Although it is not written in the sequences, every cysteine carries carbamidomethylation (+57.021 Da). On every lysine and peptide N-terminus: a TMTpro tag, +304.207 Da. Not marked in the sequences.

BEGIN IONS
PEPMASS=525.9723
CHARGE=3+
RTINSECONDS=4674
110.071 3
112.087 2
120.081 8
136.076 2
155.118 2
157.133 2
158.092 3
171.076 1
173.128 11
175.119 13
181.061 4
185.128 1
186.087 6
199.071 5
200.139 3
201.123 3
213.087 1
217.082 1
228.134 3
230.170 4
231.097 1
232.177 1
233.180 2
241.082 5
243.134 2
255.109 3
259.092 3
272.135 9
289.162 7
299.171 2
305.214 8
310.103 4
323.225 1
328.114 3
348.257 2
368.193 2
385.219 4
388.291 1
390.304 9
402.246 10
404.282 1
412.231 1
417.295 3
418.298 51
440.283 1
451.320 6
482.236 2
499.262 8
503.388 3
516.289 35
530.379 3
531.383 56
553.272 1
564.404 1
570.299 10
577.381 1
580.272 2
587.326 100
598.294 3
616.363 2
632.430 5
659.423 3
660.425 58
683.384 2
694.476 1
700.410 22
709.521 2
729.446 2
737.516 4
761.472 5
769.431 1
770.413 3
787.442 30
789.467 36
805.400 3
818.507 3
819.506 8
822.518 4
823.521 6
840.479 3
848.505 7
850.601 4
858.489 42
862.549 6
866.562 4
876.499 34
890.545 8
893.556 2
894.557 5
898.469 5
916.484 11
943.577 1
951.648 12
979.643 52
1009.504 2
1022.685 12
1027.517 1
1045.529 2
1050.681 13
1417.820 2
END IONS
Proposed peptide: LLEESIANLNR
Probability: 99%
Modified residues: only the fixed ones | Elemental formula: C62[13C]7H119N17[15N]2O22 | Calculated mass: 1574.8953 Da | Error: -0.1 ppm | Share of listed intensity explained: 73% | Observed mass: 1574.895 Da
Ion assignments: 112.087 = immonium R-NH3, 157.133 = internal IA-CO, 158.092 = y1-NH3, 173.128 = internal SI-CO, 175.119 = y1, 185.128 = internal IA, 186.087 = internal AN, 199.071 = internal ES-H2O, 200.139 = internal NL-CO, 201.123 = internal SI, 217.082 = internal ES, 228.134 = internal NL, 231.097 = internal EE-CO, 241.082 = internal EE-H2O, 243.134 = internal LE, 259.092 = internal EE, 272.135 = y2-NH3, 289.162 = y2, 299.171 = internal IAN, 305.214 = whole tag, 385.219 = y3-NH3, 390.304 = a1, 402.246 = y3, 418.298 = b1, 499.262 = y4-NH3, 503.388 = a2, 516.289 = y4, 531.383 = b2, 570.299 = y5-NH3, 587.326 = y5, 632.430 = a3, 660.425 = b3, 683.384 = y6-NH3, 700.410 = y6, 761.472 = a4, 769.431 = y7-H2O, 770.413 = y7-NH3, 787.442 = y7, 789.467 = b4, 848.505 = a5, 858.489 = b5-H2O, 876.499 = b5, 898.469 = y8-H2O, 916.484 = y8, 1027.517 = y9-H2O, 1045.529 = y9

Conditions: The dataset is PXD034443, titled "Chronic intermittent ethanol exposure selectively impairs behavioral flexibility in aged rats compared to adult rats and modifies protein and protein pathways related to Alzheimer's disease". This one is from Rattus norvegicus. Conditions of this sample: material: hippocampus; time: aged (70 weeks old at start); tmt mix: ethanol gavage and water gavage rats; fraction: 4. Digestion of the proteins employed trypsin. The instrument in this experiment was Q Exactive HF.